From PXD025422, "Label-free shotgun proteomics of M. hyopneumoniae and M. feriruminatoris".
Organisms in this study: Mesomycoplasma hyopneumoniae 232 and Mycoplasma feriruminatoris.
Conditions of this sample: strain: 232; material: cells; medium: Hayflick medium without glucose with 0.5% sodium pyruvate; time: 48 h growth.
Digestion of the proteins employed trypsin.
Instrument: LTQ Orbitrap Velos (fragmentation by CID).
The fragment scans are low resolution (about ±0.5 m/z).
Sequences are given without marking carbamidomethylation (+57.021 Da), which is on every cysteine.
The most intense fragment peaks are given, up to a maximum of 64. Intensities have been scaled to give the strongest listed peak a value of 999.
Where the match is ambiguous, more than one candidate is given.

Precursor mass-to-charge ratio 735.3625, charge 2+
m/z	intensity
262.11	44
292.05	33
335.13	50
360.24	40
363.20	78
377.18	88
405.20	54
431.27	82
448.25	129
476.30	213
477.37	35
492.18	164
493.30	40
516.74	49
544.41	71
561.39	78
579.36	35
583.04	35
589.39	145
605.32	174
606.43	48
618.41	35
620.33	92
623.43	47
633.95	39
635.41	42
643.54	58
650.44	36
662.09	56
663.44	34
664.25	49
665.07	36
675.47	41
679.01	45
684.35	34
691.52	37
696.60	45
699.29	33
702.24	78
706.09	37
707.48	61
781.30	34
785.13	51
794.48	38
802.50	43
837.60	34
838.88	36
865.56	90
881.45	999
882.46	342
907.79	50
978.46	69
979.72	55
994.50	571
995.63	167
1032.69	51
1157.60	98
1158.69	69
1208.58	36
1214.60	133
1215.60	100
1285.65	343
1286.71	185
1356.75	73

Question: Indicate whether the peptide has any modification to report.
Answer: No modifications to list.

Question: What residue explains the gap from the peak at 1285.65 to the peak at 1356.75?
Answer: Here the gap is 71.10, a match for alanine (A) with its residue mass of 71.04.

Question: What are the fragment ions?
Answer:
| m/z | ion |
|---|---|
| 262.11 | y2+ |
| 377.18 | y3+ |
| 492.18 | y4+ |
| 605.32 | y5+ |
| 881.45 | y7+ |
| 994.50 | y8+ |
| 1157.60 | y9+ |
| 579.36 | y9++ |
| 1214.60 | y10+ |
| 1285.65 | y11+ |
| 643.54 | y11++ |
| 1356.75 | y12+ |
| 679.01 | y12++ |
| 476.30 | b5+ |
| 589.39 | b6+ |
| 865.56 | b8+ |
| 978.46 | b9+ |
| 1208.58 | b11+ |
| 360.24 | y3-NH3+ |
| 448.25 | a5+ |
| 561.39 | a6+ |
| 477.37 | b5+ isotope |
| 493.30 | y4+ isotope |
| 606.43 | y5+ isotope |
| 882.46 | y7+ isotope |
| 995.63 | y8+ isotope |
| 1158.69 | y9+ isotope |
| 1215.60 | y10+ isotope |
| 1286.71 | y11+ isotope |

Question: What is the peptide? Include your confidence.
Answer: IAAGYIFEIDDDK, probability 0.99